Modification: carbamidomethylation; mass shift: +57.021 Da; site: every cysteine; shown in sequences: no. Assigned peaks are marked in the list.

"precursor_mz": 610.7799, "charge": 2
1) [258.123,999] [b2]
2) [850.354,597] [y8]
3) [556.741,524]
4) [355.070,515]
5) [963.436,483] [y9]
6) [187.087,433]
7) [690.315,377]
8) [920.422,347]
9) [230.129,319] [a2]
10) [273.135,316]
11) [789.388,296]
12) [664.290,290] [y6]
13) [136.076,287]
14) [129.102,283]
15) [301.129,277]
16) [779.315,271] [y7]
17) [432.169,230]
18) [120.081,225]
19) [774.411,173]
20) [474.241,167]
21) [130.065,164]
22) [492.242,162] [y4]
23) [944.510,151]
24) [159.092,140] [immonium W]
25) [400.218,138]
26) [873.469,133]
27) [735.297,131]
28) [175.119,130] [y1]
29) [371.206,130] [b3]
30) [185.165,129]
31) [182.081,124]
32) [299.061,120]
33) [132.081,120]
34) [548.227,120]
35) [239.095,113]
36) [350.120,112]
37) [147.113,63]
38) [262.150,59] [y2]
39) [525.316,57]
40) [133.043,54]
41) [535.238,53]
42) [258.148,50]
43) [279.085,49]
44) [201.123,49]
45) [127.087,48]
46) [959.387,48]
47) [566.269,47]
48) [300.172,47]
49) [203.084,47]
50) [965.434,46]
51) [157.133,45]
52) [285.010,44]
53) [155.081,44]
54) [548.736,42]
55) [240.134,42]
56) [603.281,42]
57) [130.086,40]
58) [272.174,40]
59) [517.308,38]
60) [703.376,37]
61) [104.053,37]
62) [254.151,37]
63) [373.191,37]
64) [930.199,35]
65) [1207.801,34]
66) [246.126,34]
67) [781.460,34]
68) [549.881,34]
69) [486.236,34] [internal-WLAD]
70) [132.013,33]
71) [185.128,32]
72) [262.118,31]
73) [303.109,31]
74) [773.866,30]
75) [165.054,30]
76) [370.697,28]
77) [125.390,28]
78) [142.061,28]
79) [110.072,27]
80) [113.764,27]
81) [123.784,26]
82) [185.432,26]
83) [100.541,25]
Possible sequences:
1) AWLADGDTESR | 0.99
Elemental formula: C51H77N15O20
Theoretical neutral mass: 1219.5469 Da
Bond coverage: 7 of 10
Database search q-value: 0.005
Protein's organism: Macaca mulatta
Neutral mass: 1219.545 Da
Order not fixed by the main ion series: A1-W2, G6-D7, T8-E9

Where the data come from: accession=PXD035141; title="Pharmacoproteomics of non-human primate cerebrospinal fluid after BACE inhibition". Biological source: Macaca mulatta. Experimental condition: material: cerebrospinal fluid. Proteins were digested with trypsin. Peptides were fragmented with HCD and the spectra were recorded on Q Exactive.